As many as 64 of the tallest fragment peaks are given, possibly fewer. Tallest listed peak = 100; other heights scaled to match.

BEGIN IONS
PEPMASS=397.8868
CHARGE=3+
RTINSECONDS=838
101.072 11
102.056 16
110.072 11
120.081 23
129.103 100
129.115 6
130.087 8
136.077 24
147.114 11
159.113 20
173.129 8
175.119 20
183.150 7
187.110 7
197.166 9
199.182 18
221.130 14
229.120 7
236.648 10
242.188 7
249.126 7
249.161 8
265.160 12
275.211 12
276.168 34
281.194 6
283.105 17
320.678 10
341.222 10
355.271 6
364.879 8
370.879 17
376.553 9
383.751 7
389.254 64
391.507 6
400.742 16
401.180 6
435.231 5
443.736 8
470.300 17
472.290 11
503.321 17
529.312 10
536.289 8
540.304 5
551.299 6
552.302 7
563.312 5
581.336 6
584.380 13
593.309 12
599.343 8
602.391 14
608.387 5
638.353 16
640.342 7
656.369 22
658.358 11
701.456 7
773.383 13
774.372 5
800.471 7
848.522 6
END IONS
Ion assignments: [(102.06, "imm E"), (129.12, "imm R"), (175.12, "y1"), (242.19, "b2"), (276.17, "y2"), (355.27, "b3"), (376.55, "precursor-64^3"), (389.25, "y3"), (470.30, "b4"), (472.29, "y4-64"), (529.31, "y5-64"), (536.29, "y4"), (581.34, "b5-18"), (593.31, "y5"), (599.34, "b5"), (638.35, "b6-18"), (656.37, "b6"), (658.36, "y6-64"), (773.38, "y7-64")]
Ranked matches: {"KLLDEGM[+15.9949]LTR": 0.99}
PTMs: oxidation on M7
Elemental formula: C50H90N14O17S
Monoisotopic mass: 1190.6329 Da
Precursor mass error: +4.7 ppm
Matched intensity: 35%
Protein match: Uncharacterized protein (DEACI_2496, A0A8S0XXK7)
Species: Acididesulfobacillus acetoxydans
Precursor neutral mass: 1190.639 Da

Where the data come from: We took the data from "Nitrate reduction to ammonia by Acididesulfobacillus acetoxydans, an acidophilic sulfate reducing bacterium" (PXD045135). This sample is of Acididesulfobacillus acetoxydans origin. Sample details: strain: DSM 29876; material: cells; medium: anoxic basal medium with glycerol and yeast extract; time: mid-exponential phase; treatment: nitrate as electron acceptor (20 mM nitrate). The proteins were cleaved with trypsin. Spectra were acquired by HCD fragmentation; the instrument was Orbitrap Exploris 480.